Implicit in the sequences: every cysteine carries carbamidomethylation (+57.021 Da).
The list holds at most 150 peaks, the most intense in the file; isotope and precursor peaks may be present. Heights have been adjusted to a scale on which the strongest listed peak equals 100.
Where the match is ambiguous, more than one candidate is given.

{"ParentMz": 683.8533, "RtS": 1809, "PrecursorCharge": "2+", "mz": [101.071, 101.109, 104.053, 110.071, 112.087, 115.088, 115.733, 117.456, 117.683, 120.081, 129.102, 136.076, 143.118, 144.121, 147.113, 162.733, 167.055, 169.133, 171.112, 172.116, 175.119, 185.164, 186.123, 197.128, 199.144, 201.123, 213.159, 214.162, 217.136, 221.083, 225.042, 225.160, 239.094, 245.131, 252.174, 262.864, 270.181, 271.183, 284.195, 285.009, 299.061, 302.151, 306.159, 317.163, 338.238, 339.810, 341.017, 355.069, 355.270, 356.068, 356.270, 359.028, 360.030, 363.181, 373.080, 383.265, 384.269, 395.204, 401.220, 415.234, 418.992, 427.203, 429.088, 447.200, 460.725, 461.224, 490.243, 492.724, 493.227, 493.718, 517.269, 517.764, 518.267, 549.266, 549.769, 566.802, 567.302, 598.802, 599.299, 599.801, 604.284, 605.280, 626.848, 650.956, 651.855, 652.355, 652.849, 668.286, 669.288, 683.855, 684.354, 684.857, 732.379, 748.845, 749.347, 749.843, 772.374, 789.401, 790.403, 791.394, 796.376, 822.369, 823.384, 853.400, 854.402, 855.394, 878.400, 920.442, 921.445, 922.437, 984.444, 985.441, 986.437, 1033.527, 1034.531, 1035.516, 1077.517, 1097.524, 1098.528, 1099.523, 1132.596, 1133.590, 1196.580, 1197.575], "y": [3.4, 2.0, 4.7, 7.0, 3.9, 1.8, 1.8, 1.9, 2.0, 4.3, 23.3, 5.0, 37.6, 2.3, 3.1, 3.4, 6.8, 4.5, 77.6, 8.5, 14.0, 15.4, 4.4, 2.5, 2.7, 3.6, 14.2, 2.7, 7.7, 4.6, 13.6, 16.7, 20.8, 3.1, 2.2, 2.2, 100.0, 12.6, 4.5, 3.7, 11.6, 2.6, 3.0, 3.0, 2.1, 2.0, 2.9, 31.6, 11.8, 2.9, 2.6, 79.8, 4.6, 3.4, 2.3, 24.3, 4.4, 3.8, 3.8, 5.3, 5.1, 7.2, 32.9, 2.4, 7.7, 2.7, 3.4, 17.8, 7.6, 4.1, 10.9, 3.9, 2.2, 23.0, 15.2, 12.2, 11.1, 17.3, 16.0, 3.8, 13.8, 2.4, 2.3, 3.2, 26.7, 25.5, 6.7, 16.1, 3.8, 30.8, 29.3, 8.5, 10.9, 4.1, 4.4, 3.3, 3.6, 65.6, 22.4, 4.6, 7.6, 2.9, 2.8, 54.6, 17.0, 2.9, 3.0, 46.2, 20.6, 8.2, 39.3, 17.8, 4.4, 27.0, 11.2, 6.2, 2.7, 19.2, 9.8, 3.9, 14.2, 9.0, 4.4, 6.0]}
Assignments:
imm M: 104.053
imm R-NH3: 112.087
a2: 143.118
a2 13C: 144.121
b2: 171.112
b2 13C: 172.116
y1: 175.119
internal VL-CO: 185.164
internal GK: 186.123
internal VV: 199.144
internal VL: 213.159
internal VL 13C: 214.162
internal LM-CO: 217.136
internal LM: 245.131
b3: 270.181
b3 13C: 271.183
internal LMG: 302.151
y2: 306.159
internal MGK: 317.163
a4: 355.270
a4 13C: 356.270
b4: 383.265
b4 13C: 384.269
y7-CH4SO++: 395.204
internal VLMG: 401.220
y7++: 427.203
y8-CH4SO++: 460.725
y8-CH4SO++ 13C: 461.224
y4-CH4SO: 490.243
y8++: 492.724
y8++ 13C: 493.227
y9-CH4SO++: 517.269
y9++: 549.266
y9++ 13C: 549.769
y10-CH4SO++: 566.802
y10-CH4SO++ 13C: 567.302
y10++: 598.802
y10++ 13C: 599.299
y10++ 13C2: 599.801
y5-CH4SO: 604.284
precursor-CH4SO++: 651.855
precursor-CH4SO++ 13C: 652.355
y5: 668.286
y5 13C: 669.288
precursor++: 683.855
precursor++ 13C: 684.354
precursor++ 13C2: 684.857
y6-CH4SO: 732.379
y7-CH4SO: 789.401
y7-CH4SO 13C: 790.403
y6: 796.376
y7: 853.400
y7 13C: 854.402
y8-CH4SO: 920.442
y8-CH4SO 13C: 921.445
y8: 984.444
y8 13C: 985.441
y8 13C2: 986.437
y9-CH4SO: 1033.527
y9-CH4SO 13C: 1034.531
y9: 1097.524
y9 13C: 1098.528
y9 13C2: 1099.523
y10-CH4SO: 1132.596
y10-CH4SO 13C: 1133.590
Ranked matches:
* AVVLMGKNTM[Oxidation]MR [high, 95%]
* AVVLMGKNTMM[Oxidation]R [very low, 5%]
The doubt is over which residue is modified.
Molecular formula: C56H103N17O16S3
Theoretical neutral mass: 1365.6931 Da
Mass error: -0.8 ppm
Backbone bonds with an ion: 8 of 11
From protein: Large ribosomal subunit protein uL10 (RPLP0, P05388)
Location: 51-62
Organism: Homo sapiens
Measured neutral mass: 1365.692 Da

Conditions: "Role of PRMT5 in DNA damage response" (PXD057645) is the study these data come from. Taxon: Homo sapiens. The peptides come from proteins digested with trypsin. Acquisition details: instrument Orbitrap Exploris 240, fragmentation HCD.